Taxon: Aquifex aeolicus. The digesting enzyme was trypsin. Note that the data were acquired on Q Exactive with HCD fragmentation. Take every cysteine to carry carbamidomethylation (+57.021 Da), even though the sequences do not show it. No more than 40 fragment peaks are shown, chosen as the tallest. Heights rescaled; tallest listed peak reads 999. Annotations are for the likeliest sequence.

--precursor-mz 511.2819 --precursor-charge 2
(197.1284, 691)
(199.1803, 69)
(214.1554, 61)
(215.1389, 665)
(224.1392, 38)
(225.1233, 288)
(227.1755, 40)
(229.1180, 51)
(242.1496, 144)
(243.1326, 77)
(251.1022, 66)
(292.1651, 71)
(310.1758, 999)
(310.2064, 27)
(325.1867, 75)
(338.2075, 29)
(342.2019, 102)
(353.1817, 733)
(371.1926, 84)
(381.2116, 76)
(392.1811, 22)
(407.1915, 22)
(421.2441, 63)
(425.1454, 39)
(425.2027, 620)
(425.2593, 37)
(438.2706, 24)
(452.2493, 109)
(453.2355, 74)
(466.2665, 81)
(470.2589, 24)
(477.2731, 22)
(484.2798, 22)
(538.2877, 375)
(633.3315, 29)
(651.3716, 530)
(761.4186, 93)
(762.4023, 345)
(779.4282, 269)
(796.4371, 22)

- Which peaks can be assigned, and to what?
  310.1758 → y2
353.1817 → b3-18
215.1389 → a2
425.2027 → y3
651.3716 → y5
538.2877 → y4
762.4023 → y6-17
225.1233 → b2-18
779.4282 → y6
242.1496 → LQ internal
342.2019 → LID internal
761.4186 → y6-18
371.1926 → b3
466.2665 → b4-18
243.1326 → b2
381.2116 → y6-18(2+)
292.1651 → y2-18
199.1803 → LI-28 internal
214.1554 → LQ-28 internal
229.1180 → ID internal
227.1755 → LI internal
470.2589 → QLID internal
407.1915 → y3-18
392.1811 → IDY internal
484.2798 → b4

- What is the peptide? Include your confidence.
  ELQLIDYK
Confidence: 99%

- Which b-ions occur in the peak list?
  b2, b3 and b4.

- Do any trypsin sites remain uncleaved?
  Missed sites: 0.